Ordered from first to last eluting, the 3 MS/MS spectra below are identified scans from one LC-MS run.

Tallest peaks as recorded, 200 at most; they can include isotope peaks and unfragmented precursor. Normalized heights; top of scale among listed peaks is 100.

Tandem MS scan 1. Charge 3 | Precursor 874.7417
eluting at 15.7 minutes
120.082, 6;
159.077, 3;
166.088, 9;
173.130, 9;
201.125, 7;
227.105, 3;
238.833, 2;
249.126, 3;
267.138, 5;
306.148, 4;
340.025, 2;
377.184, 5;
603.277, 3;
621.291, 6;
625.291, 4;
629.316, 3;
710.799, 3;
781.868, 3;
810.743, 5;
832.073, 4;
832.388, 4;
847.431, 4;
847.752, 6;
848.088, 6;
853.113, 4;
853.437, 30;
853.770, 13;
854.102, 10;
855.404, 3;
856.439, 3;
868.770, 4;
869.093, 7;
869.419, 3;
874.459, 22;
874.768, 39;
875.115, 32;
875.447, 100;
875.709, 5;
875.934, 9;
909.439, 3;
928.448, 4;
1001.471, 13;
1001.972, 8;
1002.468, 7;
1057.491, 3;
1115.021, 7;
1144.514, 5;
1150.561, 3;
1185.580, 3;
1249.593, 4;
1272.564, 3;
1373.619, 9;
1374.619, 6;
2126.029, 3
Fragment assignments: 120.082 imm F | 159.077 int GT | 166.088 y1 | 173.130 a2 | 201.125 b2 | 227.105 int EP | 249.126 y2-H2O | 267.138 y2 | 306.148 y3-H2O | 377.184 y4-H2O | 603.277 y6-H2O | 621.291 y6 | 625.291 y11²⁺ | 629.316 int PQKM(ox)Q | 832.388 y8-CH4SO | 855.404 b15-NH3²⁺ | 928.448 b8 | 1001.471 b17²⁺ | 1001.972 b17²⁺ M+1 | 1002.468 b17²⁺ M+2 | 1057.491 b9 | 1144.514 b10 | 1249.593 y11 | 1272.564 b11 | 1373.619 b12 | 1374.619 b12 M+1
Rank 1: SLEPERSEESQTPQKM(ox)QPEAGTF
Certainty: probable
Modifications: oxidation on M16; Matched intensity: 29%; Bond coverage: 9 of 22; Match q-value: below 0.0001

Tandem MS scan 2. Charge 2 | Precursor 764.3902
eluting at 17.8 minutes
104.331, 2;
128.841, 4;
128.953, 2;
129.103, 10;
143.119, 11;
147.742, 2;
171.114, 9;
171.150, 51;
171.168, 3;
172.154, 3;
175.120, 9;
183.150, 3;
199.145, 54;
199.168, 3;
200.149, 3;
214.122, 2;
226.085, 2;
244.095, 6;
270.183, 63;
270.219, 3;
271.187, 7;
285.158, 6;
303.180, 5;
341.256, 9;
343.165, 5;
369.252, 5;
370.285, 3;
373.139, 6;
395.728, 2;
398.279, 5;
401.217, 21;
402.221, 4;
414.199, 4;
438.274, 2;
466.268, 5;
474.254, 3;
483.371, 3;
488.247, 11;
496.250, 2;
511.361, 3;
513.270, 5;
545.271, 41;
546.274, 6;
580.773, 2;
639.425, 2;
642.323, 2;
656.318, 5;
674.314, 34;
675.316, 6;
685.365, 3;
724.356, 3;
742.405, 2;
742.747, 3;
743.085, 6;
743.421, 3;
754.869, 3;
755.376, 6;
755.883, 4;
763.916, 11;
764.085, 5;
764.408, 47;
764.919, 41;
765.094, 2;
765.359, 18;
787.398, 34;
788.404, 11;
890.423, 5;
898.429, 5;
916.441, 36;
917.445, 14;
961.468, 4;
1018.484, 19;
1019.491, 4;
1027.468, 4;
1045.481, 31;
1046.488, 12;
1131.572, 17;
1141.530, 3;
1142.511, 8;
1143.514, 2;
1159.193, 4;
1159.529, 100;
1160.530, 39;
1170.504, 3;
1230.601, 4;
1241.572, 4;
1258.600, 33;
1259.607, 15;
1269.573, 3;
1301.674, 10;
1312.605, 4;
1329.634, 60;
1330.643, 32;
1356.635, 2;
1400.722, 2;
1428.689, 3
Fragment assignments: 143.119 int VA-CO | 171.114 int VA | 171.150 a2 | 172.154 a2 M+1 | 175.120 y1 | 199.145 b2 | 200.149 b2 M+1 | 214.122 int VN | 226.085 int NE-H2O | 244.095 int NE | 270.183 b3 | 271.187 b3 M+1 | 285.158 int AVN | 341.256 a4 | 343.165 int VNE | 369.252 b4 | 373.139 int NEE | 401.217 y3 | 402.221 y3 M+1 | 414.199 int AVNE | 466.268 b5-NH3 | 488.247 y4 | 545.271 y5 | 546.274 y5 M+1 | 656.318 y12-H2O²⁺ | 674.314 y6 | 675.316 y6 M+1 | 724.356 b7-NH3 | 787.398 y7 | 788.404 y7 M+1 | 898.429 y8-H2O | 916.441 y8 | 917.445 y8 M+1 | 1027.468 y9-H2O | 1045.481 y9 | 1046.488 y9 M+1 | 1142.511 y10-NH3 | 1143.514 y10-NH3 M+1 | 1159.529 y10 | 1160.530 y10 M+1 | 1241.572 y11-NH3 | 1258.600 y11 | 1259.607 y11 M+1 | 1312.605 y12-NH3 | 1329.634 y12 | 1330.643 y12 M+1
Rank 1: VVAVNEELEGSPER
Certainty: confident
Modifications: none; Matched intensity: 73%; Bond coverage: 11 of 13; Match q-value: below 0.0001
Likely also present: KVAVLGAGNVAMDGAR, charge 2, m/z 764.92; its peaks: 303.180 y3 | 398.279 b4 | 511.361 b5 | 639.425 b7 | 890.423 y9 | 1018.484 y11 | 1301.674 y14

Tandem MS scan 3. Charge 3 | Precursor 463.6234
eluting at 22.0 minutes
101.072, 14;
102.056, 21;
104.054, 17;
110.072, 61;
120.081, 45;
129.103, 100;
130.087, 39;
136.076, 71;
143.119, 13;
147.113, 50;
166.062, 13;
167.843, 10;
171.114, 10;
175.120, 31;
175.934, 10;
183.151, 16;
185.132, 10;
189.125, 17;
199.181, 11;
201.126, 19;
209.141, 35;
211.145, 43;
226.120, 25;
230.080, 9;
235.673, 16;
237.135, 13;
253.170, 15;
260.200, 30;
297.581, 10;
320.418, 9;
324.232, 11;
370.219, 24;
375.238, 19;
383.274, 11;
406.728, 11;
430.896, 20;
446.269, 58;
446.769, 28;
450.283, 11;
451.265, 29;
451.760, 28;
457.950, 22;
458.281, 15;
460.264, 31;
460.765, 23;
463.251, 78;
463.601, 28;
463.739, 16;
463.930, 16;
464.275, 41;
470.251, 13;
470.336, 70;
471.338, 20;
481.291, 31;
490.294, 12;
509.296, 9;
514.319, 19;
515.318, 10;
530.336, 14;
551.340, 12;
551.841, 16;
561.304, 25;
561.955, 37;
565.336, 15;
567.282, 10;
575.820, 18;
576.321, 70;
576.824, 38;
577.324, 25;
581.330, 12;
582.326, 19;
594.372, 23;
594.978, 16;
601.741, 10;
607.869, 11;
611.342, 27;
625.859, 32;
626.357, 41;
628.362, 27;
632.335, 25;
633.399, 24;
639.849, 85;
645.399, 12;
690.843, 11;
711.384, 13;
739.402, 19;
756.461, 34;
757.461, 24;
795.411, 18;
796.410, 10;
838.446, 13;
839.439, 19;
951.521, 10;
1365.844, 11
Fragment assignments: 104.054 imm M | 129.103 y1-H2O | 130.087 y1-NH3 | 136.076 imm Y | 147.113 y1 | 235.673 y4²⁺ | 253.170 b2-NH3 | 260.200 y2 | 324.232 int PLI | 370.219 b6-NH3²⁺ | 383.274 b3 | 451.265 b7-H2O²⁺ | 451.760 b7-NH3²⁺ | 457.950 parent-NH3³⁺ | 458.281 parent-NH3³⁺ M+1 | 460.264 b7²⁺ | 460.765 b7²⁺ M+1 | 470.336 y4 | 471.338 y4 M+1 | 514.319 b4 | 515.318 b4 M+1 | 565.336 b9²⁺ | 611.342 b5-NH3 | 628.362 b5 | 633.399 y5 | 756.461 b6 | 757.461 b6 M+1
Rank 1: IRLMNKYPLIK
Certainty: confident
Modifications: none; Matched intensity: 35%; Bond coverage: 7 of 10; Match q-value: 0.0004

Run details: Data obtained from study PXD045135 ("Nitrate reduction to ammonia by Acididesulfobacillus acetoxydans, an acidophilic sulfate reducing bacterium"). The material is from Acididesulfobacillus acetoxydans. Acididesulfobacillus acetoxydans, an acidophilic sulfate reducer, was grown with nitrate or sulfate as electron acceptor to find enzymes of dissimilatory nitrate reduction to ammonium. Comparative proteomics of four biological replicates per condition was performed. Conditions of this sample: strain: DSM 29876; material: cells; medium: anoxic basal medium with glycerol and yeast extract; time: mid-exponential phase; treatment: sulfate as electron acceptor (20 mM sulfate). The protease used was trypsin. Instrument = Orbitrap Exploris 480; fragmentation = HCD.